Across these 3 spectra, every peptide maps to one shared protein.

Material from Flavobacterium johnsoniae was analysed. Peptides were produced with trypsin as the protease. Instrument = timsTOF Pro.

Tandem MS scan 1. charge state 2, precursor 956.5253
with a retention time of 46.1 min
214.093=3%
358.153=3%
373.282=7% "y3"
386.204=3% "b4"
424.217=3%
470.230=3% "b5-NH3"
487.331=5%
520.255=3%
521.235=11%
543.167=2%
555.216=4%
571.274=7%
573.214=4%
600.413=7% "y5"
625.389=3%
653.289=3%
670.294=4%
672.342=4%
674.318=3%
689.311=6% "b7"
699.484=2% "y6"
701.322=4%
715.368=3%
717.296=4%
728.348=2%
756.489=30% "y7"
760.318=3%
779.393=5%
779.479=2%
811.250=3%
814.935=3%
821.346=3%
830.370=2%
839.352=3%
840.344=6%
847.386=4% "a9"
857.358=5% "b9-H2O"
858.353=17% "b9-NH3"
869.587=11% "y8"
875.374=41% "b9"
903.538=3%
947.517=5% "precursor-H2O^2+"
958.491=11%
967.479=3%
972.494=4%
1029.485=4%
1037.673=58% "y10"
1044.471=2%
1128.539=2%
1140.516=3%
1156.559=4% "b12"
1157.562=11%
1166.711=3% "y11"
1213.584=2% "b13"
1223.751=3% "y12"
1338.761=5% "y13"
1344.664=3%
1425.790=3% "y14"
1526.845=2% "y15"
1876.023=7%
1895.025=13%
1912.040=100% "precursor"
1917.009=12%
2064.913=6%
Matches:
1. GNITTSDGEPAIGVNIILK [firm, 99%]

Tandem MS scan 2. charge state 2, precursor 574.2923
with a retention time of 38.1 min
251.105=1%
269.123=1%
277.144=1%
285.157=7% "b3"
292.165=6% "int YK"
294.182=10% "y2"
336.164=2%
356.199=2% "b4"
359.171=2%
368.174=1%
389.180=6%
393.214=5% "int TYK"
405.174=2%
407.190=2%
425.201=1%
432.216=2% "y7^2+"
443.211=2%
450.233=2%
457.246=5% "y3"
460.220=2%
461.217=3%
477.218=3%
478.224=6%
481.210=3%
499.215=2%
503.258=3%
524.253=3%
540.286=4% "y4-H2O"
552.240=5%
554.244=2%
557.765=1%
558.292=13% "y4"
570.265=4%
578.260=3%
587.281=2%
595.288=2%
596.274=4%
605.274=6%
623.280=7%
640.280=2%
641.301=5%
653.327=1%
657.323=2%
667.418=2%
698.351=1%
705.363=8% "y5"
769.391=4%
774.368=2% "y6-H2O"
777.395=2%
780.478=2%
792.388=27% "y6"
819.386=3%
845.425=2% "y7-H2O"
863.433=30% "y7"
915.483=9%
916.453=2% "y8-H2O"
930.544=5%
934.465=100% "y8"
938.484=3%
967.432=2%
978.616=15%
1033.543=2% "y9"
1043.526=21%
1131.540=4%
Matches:
1. NVAASFTYKF [firm, 99%]

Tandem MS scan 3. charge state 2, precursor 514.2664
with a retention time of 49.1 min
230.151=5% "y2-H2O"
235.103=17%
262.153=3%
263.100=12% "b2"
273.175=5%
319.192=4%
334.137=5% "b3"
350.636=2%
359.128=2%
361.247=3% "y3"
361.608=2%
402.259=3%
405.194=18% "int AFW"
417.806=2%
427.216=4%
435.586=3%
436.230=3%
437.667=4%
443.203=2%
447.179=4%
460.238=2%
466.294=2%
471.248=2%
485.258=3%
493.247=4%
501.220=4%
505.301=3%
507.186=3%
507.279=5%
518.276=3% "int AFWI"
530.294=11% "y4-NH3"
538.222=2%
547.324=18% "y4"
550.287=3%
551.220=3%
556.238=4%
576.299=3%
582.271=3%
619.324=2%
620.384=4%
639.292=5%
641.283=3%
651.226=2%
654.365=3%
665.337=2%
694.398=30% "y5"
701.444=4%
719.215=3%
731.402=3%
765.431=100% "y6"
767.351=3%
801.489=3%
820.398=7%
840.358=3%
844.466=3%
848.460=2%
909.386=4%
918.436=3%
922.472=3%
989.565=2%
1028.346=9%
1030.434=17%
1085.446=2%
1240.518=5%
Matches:
1. DFAFWITK [firm, 99%]

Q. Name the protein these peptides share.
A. Iron complex outermembrane recepter protein (SAMN05444388_10522, A0A1M5NIL7).

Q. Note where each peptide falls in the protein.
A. GNITTSDGEPAIGVNIILK (36-54), DFAFWITK (421-428), NVAASFTYKF (800-809).

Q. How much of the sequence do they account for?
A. 5% of the protein: 37 of 809 residues.